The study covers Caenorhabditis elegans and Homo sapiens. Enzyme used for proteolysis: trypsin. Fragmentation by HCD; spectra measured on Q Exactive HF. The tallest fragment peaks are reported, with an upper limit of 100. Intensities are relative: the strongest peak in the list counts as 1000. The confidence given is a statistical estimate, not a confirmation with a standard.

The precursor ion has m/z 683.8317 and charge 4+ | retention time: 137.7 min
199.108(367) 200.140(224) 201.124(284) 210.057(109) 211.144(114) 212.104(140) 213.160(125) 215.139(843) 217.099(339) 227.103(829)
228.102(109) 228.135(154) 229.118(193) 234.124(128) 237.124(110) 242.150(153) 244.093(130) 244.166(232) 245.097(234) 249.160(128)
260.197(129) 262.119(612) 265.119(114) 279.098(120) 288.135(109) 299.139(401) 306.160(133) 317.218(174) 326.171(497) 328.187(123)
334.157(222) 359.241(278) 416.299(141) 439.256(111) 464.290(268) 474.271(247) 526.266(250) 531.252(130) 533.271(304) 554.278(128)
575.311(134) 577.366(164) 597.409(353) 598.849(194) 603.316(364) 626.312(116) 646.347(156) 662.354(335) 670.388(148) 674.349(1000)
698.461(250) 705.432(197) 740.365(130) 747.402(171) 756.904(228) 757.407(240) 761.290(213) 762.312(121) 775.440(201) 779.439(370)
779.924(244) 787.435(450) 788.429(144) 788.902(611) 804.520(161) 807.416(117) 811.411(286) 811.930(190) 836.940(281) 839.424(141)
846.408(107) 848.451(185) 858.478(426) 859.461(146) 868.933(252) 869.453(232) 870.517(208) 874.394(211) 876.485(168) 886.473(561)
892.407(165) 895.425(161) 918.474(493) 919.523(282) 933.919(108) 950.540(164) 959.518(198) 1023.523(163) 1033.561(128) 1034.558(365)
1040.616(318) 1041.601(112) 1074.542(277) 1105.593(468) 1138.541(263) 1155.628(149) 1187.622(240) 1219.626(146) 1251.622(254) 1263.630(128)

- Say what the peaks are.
  - a2, 200.140
- b2, 228.135
- y3, 416.299
- y13(3+), 526.266
- y10(2+), 626.312
- y12(2+), 740.365
- y13-CH4SO(2+), 756.904
- y6-H2O, 757.407
- y6, 775.440
- y13(2+), 788.902
- y14(2+), 839.424
- y7-H2O, 858.478
- y7-NH3, 859.461
- b8-H2O, 874.394
- y7, 876.485
- b8, 892.407
- y8-CH4SO, 959.518
- y8, 1023.523
- y9-CH4SO, 1074.542
- y9, 1138.541
- y10-CH4SO, 1187.622
- y10, 1251.622

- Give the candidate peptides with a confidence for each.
    QVYDDGTLYTPEVLDM[Oxidation]TTEELRK (0.99)
Further peaks fit a co-eluting peptide: TLVDM[Oxidation]RYPSLAIAEDIAR/3 at m/z 684.03, with b2 215.139, y3 359.241, y4 474.271, y6 674.349, y7 787.435